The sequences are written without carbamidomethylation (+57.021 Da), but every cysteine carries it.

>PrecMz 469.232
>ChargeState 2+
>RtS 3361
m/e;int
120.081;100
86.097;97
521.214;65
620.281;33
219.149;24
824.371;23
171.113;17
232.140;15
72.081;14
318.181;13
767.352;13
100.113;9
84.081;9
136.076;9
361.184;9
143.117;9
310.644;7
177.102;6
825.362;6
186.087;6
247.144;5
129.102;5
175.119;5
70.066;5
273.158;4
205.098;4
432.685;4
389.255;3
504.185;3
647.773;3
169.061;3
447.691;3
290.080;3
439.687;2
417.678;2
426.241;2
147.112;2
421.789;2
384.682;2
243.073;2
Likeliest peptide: LGFVCEGR - 0.99
Formula: C40H64N12O12S
Monoisotopic mass: 936.4487 Da
Share of listed intensity explained: 85%
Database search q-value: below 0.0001
Taxon: Bacillus atrophaeus
Neutral mass: 936.449 Da
Peak identities:
- 72.081: imm V
- 86.097: imm L/I
- 120.081: imm F
- 143.117: a2
- 171.113: b2
- 175.119: y1
- 177.102: internal-GF-CO
- 205.098: internal-GF
- 219.149: internal-FV-CO
- 232.140: y2
- 247.144: internal-FV
- 290.080: internal-CE
- 310.644: y5²⁺
- 318.181: b3
- 361.184: y3
- 504.185: y4-NH3
- 521.214: y4
- 620.281: y5
- 767.352: y6
- 824.371: y7

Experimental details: The sample is from Bacillus atrophaeus ATCC 9372. Recorded for this sample: strain: ATCC 9372; material: spores; extract: SDS-PAGE single band, trypsin digest. Peptides were produced with trypsin as the protease. Instrument for these spectra: Q Exactive HF.